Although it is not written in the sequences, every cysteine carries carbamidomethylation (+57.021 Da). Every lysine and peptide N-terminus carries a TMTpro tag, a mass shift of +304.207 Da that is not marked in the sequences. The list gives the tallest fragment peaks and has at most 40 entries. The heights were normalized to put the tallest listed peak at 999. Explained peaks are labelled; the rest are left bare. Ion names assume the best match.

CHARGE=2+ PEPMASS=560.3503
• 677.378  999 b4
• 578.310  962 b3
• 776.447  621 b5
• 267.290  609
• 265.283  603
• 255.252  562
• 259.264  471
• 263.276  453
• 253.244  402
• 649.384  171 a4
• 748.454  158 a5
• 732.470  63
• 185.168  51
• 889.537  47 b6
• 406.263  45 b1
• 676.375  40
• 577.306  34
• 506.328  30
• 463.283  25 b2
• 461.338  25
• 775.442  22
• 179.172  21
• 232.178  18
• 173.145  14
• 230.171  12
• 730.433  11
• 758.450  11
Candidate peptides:
1) TGDVVIVL (98%)
Calculated mass: 1118.6872 Da | Error: -1.0 ppm | Matched intensity: 47% | Bond coverage: 6 of 7 | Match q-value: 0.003 | Neutral mass: 1118.686 Da | Specificity: one end was not made by the enzyme | Residues the ladder does not order: V7-L8

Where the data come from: Organism(s): Cricetulus griseus. Recorded for this sample: run type: fraction series; strain: CHO-K1 GS; material: cells; extract: tryptic peptides, high pH reversed-phase fraction; fraction: fraction 2. Proteins were proteolysed with trypsin. The instrument in this experiment was timsTOF Pro.